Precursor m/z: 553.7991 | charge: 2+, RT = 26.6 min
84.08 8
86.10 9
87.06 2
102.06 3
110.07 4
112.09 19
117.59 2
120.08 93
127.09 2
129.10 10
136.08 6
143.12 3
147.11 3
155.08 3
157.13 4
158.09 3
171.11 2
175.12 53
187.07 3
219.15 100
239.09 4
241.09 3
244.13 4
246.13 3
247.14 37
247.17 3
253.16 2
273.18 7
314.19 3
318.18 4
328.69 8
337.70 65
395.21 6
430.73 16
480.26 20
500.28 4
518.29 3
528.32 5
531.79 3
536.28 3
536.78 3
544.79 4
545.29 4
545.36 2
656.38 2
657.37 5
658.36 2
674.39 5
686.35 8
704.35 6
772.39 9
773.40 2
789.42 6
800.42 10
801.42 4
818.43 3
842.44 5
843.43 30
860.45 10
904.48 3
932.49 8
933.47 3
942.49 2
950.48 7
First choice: FVADETLRR (confidence 0.99)
Chemical formula: C48H79N15O15; Share of listed intensity explained: 82%; Bonds covered: 6 of 8; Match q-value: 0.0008; Protein match: Nucleotidyltransferase (NITMOv2_3209, A0A0K2GF74); Location: 31-39; Organism: Nitrospira moscoviensis
Marked peaks:
  175.12 y1
  273.18 y4 2+
  674.39 y5
  337.70 y5 2+
  789.42 y6
  395.21 y6 2+
  860.45 y7
  430.73 y7 2+
  480.26 y8 2+
  247.14 b2
  318.18 b3
  932.49 b8
  158.09 y1-NH3
  314.19 y2-NH3
  528.32 y4-NH3
  656.38 y5-H2O
  657.37 y5-NH3
  328.69 y5-H2O 2+
  772.39 y6-NH3
  842.44 y7-H2O
  843.43 y7-NH3
  942.49 y8-NH3
  219.15 a2
  904.48 a8
  544.79 parent-H2O 2+
  545.29 parent-NH3 2+
  143.12 int VA-CO
  171.11 int VA
  187.07 int AD
  500.28 int ETLR
  86.10 Imm-L/I
  102.06 Imm-E
  112.09 Imm-R-NH3
  120.08 Imm-F

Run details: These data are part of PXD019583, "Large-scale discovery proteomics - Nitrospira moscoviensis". The sample was taken from Nitrospira moscoviensis. Sample conditions: run type: fraction series; strain: M-1; genome: NZ_CP011801.1; material: cells; medium: NOB mineral salts medium with nitrite; setting: membrane bioreactor, steady state; extract: soluble protein fraction, high pH reversed-phase fractionated; fraction: high pH fraction 3. Digested with trypsin. Spectra were acquired on Q Exactive.